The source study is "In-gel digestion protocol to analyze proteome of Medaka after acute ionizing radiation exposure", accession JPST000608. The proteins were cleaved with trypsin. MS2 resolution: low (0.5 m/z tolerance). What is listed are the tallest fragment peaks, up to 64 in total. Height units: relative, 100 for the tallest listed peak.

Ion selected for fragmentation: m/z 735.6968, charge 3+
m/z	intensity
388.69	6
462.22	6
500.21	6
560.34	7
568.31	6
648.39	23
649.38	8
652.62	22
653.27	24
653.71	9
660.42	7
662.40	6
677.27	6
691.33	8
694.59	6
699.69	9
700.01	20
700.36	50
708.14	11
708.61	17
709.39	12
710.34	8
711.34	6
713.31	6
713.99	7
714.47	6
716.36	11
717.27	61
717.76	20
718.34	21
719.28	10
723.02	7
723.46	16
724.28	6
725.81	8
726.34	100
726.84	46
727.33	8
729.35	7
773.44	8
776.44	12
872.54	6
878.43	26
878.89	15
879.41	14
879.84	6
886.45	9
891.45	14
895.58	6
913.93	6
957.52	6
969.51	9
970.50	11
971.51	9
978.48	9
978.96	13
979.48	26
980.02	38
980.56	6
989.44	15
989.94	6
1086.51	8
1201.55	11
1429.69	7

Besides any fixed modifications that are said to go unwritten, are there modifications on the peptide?
The answer is no.

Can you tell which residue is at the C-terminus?
Arginine, R.

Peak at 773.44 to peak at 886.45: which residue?
The distance between the peaks is 113.01, which fits the residue mass of leucine or isoleucine (L/I), 113.08.

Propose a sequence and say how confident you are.
ARPFEDGLAEDIDKGEVTSR
Estimated probability: 99%
Could also be: n/a

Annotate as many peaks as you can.
y_4 462.22; y_6 +GE 648.39; y_7 +K 776.44; y_7^2 388.69; y_8 +D 891.45; y_10^2 +DI 560.34; y_12^2 +AE 660.42; y_13^2 +L 717.27; y_18^2 989.44; b_6 716.36; b_7 +G 773.44; b_8 +L 886.45; b_9 +A 957.52; b_10 +E 1086.51; b_11 +D 1201.55; b_13 +ID 1429.69; b_16^2 +KGE 872.54; y_6 isotope 649.38

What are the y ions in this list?
y4, y6, y7, y8, y10, y12, y13 and y18.

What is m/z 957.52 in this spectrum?
That's b_9 at m/z 957.52, in other words the first 9 residues (ARPFEDGLA), charge 1+.

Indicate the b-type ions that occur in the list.
b6, b7, b8, b9, b10, b11, b13 and b16.